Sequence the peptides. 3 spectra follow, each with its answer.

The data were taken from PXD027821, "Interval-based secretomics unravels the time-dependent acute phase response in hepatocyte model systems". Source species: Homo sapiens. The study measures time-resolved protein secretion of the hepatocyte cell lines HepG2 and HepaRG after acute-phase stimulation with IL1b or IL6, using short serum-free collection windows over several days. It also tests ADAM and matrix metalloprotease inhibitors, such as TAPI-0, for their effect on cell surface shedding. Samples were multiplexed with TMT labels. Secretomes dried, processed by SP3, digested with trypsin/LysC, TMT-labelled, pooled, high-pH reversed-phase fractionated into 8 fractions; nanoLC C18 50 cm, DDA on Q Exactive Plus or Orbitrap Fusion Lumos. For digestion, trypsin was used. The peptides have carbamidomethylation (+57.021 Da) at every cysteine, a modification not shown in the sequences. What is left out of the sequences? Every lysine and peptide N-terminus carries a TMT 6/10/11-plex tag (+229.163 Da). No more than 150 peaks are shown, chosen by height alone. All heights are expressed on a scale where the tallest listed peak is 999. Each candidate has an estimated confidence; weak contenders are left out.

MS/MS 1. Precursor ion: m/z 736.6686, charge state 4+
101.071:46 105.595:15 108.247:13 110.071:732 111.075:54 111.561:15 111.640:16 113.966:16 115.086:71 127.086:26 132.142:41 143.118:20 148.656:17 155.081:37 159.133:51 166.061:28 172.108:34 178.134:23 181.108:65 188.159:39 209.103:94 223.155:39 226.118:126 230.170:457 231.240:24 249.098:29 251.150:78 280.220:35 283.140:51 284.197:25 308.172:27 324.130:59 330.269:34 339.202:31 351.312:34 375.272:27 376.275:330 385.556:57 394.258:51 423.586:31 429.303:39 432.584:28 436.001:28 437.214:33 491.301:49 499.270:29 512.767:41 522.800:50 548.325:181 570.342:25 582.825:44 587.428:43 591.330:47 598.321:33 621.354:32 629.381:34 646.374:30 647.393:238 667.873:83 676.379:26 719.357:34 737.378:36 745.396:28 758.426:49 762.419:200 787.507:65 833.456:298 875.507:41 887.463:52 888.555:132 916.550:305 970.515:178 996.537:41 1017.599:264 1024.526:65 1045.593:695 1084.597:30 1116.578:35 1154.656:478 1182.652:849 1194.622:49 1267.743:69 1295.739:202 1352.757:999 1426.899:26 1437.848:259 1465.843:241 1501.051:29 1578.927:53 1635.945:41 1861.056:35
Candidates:
1. KAEEEHLGILGPQLHADVGDK (0.99)
Bond coverage: 18 of 20; Taxon: Homo sapiens
Fragment annotation:
101.071  immonium Q
110.071  immonium H
111.075  immonium H iso1
127.086  internal GP-CO
155.081  internal GP
181.108  internal HA-CO
209.103  internal HA
223.155  internal HL-CO
226.118  internal PQ
230.170  intact tag
251.150  internal HL
283.140  internal GPQ
284.197  internal LGI
308.172  internal HLG
324.130  internal HAD
339.202  internal PQL
376.275  y1
394.258  b3²⁺
432.584  b7³⁺
437.214  internal EHLG
491.301  y2
548.325  y3
582.825  b6-H2O²⁺
587.428  b1
629.381  y4-H2O
647.393  y4
667.873  b8-H2O²⁺
745.396  y5-NH3
762.419  y5
787.507  b3
833.456  y6
888.555  a4
916.550  b4
970.515  y7
1017.599  a5
1045.593  b5
1154.656  a6
1182.652  b6
1194.622  y9-NH3
1267.743  a7
1295.739  b7
1352.757  b8
1437.848  a9
1465.843  b9
1578.927  b10
1635.945  b11
1861.056  b13

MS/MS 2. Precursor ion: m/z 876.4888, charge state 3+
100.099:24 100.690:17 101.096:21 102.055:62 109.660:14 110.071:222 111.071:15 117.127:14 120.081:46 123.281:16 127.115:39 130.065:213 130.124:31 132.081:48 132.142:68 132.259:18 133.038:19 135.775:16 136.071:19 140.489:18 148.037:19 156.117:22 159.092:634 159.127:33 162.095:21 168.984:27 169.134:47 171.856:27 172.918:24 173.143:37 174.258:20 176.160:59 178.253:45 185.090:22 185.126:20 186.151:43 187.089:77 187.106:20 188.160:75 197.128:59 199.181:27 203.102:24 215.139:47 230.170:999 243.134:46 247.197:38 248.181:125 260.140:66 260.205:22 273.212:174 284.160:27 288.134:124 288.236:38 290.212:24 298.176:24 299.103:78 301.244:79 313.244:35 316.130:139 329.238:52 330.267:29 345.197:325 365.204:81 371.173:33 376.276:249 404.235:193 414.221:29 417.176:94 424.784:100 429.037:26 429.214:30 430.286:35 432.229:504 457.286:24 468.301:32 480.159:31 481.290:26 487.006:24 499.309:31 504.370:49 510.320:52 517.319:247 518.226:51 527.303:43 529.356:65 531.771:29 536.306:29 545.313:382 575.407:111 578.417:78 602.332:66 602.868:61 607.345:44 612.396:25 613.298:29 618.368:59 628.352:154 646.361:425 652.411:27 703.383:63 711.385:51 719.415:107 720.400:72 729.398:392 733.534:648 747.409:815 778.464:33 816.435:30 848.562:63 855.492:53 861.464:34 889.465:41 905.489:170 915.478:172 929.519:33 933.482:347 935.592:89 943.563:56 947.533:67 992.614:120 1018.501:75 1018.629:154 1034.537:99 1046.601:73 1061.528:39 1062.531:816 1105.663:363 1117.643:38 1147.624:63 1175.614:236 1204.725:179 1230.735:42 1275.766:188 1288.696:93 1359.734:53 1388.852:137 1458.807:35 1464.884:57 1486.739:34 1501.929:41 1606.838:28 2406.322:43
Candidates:
1. DSITTWEILAVSM[Oxidation]SDKK (0.99)
Bond coverage: 15 of 16; Taxon: Homo sapiens
Fragment annotation:
102.055  immonium E
159.092  immonium W
185.090  internal TT-H2O
187.106  internal VS
197.128  internal IT-H2O
203.102  internal TT
215.139  internal IT
230.170  intact tag
243.134  internal EI
260.140  internal TW-CO
288.134  internal TW
316.130  internal WE
345.197  b1
376.276  y1
404.235  a2
414.221  b2-H2O
417.176  internal TWE
424.784  y3²⁺
429.214  internal WEI
432.229  b2
468.301  y4²⁺
517.319  a3
518.226  internal TTWE
527.303  b3-H2O
545.313  b3
618.368  a4
628.352  b4-H2O
646.361  b4
719.415  a5
729.398  b5-H2O
733.534  y2
747.409  b5
848.562  y3
905.489  a6
915.478  b6-H2O
933.482  b6
935.592  y4
1018.629  y5-CH4SO
1034.537  a7
1062.531  b7
1105.663  y6-CH4SO
1147.624  a8
1175.614  b8
1204.725  y7-CH4SO
1275.766  y8-CH4SO
1288.696  b9
1359.734  b10
1388.852  y9-CH4SO
1458.807  b11
1501.929  y10-CH4SO

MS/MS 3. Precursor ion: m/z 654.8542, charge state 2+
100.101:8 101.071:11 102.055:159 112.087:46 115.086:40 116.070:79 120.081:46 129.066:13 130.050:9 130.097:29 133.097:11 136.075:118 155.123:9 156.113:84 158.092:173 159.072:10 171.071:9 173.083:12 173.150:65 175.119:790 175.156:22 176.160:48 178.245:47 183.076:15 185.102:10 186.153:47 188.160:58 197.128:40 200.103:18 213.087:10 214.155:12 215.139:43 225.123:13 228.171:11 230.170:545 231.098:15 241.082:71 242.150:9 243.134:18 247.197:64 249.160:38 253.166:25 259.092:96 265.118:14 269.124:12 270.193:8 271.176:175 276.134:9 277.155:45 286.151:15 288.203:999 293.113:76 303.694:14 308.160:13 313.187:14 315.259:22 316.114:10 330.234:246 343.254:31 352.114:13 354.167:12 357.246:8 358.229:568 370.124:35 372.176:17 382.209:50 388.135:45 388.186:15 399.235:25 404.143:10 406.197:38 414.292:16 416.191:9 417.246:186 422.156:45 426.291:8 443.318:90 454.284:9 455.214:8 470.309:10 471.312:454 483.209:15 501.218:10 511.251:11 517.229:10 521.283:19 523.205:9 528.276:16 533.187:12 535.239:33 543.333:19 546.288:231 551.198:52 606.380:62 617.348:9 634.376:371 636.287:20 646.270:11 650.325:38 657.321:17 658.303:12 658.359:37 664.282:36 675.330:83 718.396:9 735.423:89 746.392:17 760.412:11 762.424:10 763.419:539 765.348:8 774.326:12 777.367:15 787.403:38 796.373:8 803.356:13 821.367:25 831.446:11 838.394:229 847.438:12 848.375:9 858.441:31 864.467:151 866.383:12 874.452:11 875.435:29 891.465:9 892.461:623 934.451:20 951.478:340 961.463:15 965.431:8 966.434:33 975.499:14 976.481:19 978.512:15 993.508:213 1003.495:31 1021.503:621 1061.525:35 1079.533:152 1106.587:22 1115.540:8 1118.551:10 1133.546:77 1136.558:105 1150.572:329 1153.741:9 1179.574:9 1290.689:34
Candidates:
1. QLYEEEIR (0.99)
Bond coverage: 7 of 7; Taxon: Homo sapiens
Fragment annotation:
101.071  immonium Q
102.055  immonium E
112.087  immonium R-NH3
136.075  immonium Y
158.092  y1-NH3
175.119  y1
215.139  internal EI-CO
225.123  internal EI-H2O
230.170  intact tag
231.098  internal EE-CO
241.082  internal EE-H2O
243.134  internal EI
249.160  internal LY-CO
259.092  internal EE
265.118  internal YE-CO
270.193  y2-H2O
271.176  y2-NH3
277.155  internal LY
288.203  y2
293.113  internal YE
330.234  a1
354.167  internal EEI-H2O
358.229  b1
370.124  internal EEE-H2O
372.176  internal EEI
388.135  internal EEE
388.186  internal LYE-H2O
399.235  y3-H2O
404.143  internal YEE-H2O
406.197  internal LYE
417.246  y3
422.156  internal YEE
443.318  a2
454.284  b2-NH3
471.312  b2
501.218  internal EEEI
528.276  y4-H2O
535.239  internal LYEE
546.288  y4
551.198  internal YEEE
606.380  a3
617.348  b3-NH3
634.376  b3
657.321  y5-H2O
658.303  y5-NH3
675.330  y5
735.423  a4
746.392  b4-NH3
763.419  b4
821.367  y6-NH3
838.394  y6
864.467  a5
874.452  b5-H2O
875.435  b5-NH3
892.461  b5
934.451  y7-NH3
951.478  y7
993.508  a6
1003.495  b6-H2O
1021.503  b6